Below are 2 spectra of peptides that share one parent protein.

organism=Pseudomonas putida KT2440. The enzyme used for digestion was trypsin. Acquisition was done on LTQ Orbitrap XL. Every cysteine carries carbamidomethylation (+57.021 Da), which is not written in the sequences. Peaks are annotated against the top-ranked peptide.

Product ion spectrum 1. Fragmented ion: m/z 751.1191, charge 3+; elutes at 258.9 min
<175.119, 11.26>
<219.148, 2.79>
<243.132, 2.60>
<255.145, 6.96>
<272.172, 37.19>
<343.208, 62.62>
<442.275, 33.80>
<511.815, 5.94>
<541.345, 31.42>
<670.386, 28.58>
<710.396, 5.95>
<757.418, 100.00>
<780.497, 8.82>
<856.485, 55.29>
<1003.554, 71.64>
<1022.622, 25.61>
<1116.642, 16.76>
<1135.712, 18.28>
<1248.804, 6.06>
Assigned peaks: 175.119 -> y1+, 272.172 -> y2+, 343.208 -> y3+, 442.275 -> y4+, 541.345 -> y5+, 670.386 -> y6+, 757.418 -> y7+, 856.485 -> y8+, 1003.554 -> y9+, 1116.642 -> y10+, 780.497 -> b8+, 1022.622 -> b10+, 511.815 -> b10++, 1135.712 -> b11+, 255.145 -> y2-NH3+, 243.132 -> internal LE
Call: ALKPGTVLLELLFVSEVVAPR
How sure: 0.99

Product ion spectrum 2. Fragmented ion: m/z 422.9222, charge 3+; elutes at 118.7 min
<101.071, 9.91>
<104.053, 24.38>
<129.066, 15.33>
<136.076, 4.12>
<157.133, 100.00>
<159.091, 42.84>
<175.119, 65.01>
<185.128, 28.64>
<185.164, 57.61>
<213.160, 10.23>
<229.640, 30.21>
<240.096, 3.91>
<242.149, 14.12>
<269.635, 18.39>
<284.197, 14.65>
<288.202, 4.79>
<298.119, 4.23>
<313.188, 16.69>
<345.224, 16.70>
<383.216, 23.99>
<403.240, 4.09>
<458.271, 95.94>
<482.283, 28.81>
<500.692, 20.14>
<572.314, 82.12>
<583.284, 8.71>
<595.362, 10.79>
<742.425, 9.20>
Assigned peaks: 175.119 -> y1+, 458.271 -> y4+, 229.640 -> y4++, 572.314 -> y5+, 742.425 -> y7+, 213.160 -> b2+, 284.197 -> b3+, 185.164 -> a2+, 157.133 -> internal AL-CO, 185.128 -> internal AL, 242.149 -> internal LQ, 313.188 -> internal ALQ, 101.071 -> Imm-Q
Call: LVALQAVNPSVR
How sure: 0.99

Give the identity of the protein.
RNA polymerase-associated protein RapA (rapA, Q88NR0).

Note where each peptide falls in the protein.
ALKPGTVLLELLFVSEVVAPR (790-810), LVALQAVNPSVR (903-914).

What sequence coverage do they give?
33 of 948 residues; coverage 3%.